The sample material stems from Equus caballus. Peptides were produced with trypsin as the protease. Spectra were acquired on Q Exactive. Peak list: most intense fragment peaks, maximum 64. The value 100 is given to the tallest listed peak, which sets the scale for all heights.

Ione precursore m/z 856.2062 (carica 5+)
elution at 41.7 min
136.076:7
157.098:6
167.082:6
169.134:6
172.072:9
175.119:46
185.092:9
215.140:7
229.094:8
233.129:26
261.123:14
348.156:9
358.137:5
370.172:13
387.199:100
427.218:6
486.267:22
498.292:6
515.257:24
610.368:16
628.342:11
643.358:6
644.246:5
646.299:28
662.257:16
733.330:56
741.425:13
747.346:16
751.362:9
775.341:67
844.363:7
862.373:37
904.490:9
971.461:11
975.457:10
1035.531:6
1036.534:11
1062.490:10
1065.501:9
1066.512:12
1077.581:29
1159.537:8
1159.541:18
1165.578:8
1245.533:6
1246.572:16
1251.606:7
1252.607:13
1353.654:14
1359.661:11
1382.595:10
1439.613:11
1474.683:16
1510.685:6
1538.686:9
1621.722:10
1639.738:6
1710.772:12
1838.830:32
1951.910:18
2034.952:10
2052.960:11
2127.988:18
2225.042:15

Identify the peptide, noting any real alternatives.
REEC(+57.02)SIPVC(+57.02)GGHGVTAQLTPYSSSTKN(+0.98)LSPSLESC(+57.02)VPDR
Conf.: 98%
Also possible: none found

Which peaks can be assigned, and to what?
mz,ion
136.076,immonium Y
157.098,internal GV
167.082,internal SP-18
175.119,y1
185.092,internal SP
215.140,internal LT
233.129,internal PY-28
261.123,internal PY
348.156,internal PYS
370.172,y3-17
387.199,y3
427.218,internal PSLE
486.267,y4
644.246,b5-18
646.299,y5
662.257,b5
733.330,y6
747.346,a6
775.341,b6
844.363,y7-18
862.373,y7
971.461,b8
975.457,y8
1062.490,y9
1066.512,b20-18^2+
1159.541,y10
1245.533,b11
1246.572,y11
1359.661,y12
1382.595,b12
1439.613,b13
1474.683,y13
1510.685,a14
1538.686,b14
1621.722,b15-18
1639.738,b15
1710.772,b16
1838.830,b17
1951.910,b18
2034.952,b19-18
2052.960,b19
2127.988,y19
2225.042,y20

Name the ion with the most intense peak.
m/z 387.199 = y3; the last 3 residues (PDR), charge 1+.